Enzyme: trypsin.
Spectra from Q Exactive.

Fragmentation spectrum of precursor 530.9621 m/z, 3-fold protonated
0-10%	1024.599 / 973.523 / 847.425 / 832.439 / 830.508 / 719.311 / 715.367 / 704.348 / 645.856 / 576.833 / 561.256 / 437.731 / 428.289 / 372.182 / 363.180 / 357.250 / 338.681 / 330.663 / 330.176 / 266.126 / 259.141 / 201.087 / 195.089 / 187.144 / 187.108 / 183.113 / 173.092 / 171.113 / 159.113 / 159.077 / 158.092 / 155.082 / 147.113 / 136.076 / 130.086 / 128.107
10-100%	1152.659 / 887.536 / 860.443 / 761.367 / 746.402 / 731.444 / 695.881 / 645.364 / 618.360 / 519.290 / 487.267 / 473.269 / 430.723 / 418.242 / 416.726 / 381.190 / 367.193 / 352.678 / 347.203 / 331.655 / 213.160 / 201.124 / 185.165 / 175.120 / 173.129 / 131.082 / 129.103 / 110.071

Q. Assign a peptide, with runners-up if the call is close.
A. VTTHGAHGVIVTAATR
Assignment confidence: secure
Lower-ranked matches: none

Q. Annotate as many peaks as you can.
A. 110.07 -> Imm-H, 155.08 -> TA-H2O internal, 158.09 -> y1-NH3, 173.09 -> TA internal, 173.13 -> a2, 175.12 -> y1, 183.11 -> b2-H2O, 185.17 -> VI-CO internal, 195.09 -> HG internal, 201.12 -> b2, 213.16 -> VI internal, 259.14 -> y2-NH3, 266.13 -> HGA internal, 330.18 -> y3-NH3, 347.20 -> y3, 352.68 -> b7++, 372.18 -> b8-H2O++, 381.19 -> b8++, 418.24 -> y4, 430.72 -> b9++, 487.27 -> b10++, 519.29 -> y5, 576.83 -> y12++, 618.36 -> y6, 645.36 -> y13++, 695.88 -> y14++, 704.35 -> b7, 731.44 -> y7, 746.40 -> y15++, 761.37 -> b8, 830.51 -> y8, 860.44 -> b9, 887.54 -> y9, 973.52 -> b10, 1024.60 -> y10, 1152.66 -> y12

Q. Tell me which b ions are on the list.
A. b2, b7, b8, b9 and b10.

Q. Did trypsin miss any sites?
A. There are none.

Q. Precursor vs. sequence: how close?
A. Theoretical m/z 530.9619; mass error +0.4 ppm.